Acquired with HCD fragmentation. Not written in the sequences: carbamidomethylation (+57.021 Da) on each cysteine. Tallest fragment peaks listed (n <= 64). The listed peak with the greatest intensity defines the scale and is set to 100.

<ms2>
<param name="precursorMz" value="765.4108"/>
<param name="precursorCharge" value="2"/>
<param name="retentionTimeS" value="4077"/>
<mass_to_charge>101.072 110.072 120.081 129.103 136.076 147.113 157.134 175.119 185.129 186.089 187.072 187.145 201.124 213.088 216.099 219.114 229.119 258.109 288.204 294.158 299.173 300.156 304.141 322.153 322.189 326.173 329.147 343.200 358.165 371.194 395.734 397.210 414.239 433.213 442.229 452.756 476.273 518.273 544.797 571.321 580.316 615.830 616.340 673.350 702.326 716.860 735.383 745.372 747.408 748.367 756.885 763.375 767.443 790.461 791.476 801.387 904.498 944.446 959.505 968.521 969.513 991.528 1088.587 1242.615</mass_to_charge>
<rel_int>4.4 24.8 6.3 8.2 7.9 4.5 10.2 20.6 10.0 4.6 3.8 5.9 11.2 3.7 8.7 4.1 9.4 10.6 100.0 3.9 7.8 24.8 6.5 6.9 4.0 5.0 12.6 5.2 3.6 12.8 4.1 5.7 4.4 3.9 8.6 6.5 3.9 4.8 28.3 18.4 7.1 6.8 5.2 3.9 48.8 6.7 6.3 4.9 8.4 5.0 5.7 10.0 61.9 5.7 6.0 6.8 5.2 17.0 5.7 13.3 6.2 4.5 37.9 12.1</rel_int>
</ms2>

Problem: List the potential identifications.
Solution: ALDAAPSHPVPADLR (confidence 99%)

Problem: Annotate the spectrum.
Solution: 110.072 is imm H; 157.134 is a2; 175.119 is y1; 185.129 is b2; 187.072 is internal-DA; 201.124 is internal-LD-CO; 229.119 is internal-LD; 258.109 is internal-DAA; 288.204 is y2; 300.156 is b3; 304.141 is internal-PSH-H2O; 322.153 is internal-PSH; 343.200 is a4; 371.194 is b4; 397.210 is internal-PADL; 442.229 is b5; 452.756 is y8++; 518.273 is internal-PSHPV; 544.797 is y10++; 571.321 is y5; 580.316 is y11++; 615.830 is y12++; 673.350 is y13++; 735.383 is a8; 745.372 is b8-H2O; 763.375 is b8; 767.443 is y7; 904.498 is y8; 959.505 is b10; 991.528 is y9; 1088.587 is y10; 1242.615 is b13

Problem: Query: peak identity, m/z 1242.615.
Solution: The m/z 1242.615 peak is b13, meaning the first 13 residues (ALDAAPSHPVPAD), charge 1+.